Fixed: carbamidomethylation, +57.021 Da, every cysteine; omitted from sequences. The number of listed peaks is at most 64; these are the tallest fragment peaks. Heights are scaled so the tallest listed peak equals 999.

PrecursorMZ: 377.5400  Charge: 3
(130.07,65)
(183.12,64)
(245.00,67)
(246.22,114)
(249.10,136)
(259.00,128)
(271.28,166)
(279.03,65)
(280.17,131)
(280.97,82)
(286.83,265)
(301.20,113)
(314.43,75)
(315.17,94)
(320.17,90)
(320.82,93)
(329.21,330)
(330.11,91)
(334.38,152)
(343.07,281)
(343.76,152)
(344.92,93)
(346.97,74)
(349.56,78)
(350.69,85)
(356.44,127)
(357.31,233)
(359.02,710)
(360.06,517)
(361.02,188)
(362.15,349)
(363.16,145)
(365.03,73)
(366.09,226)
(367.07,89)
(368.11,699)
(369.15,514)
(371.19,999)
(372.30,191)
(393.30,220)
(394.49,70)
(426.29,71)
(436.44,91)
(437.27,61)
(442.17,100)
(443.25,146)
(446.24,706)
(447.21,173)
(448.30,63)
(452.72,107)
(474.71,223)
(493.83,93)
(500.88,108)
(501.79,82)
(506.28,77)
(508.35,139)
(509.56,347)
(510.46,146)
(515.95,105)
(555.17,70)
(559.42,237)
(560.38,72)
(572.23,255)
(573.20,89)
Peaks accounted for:
y2	246.22
y4	446.24
y5	559.42
y5(2+)	280.17
b3	315.17
b5	572.23
b5(2+)	286.83
y1-NH3	130.07
b4-NH3	426.29
b4 or b8(2+)	443.25
y4+i	447.21
y5+i	560.38
b5+i	573.20
Shortlist:
#1 KGEQELAEVK | likely, 75%
Neutral mass: 1129.598 Da

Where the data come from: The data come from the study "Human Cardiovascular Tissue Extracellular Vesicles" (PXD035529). The sample: organism: Homo sapiens; material: aortic valve tissue extracellular vesicles. Protein cleavage by trypsin. MS instrument: Orbitrap Fusion Lumos | fragmentation: CID. Fragment m/z values are accurate only to about 0.5.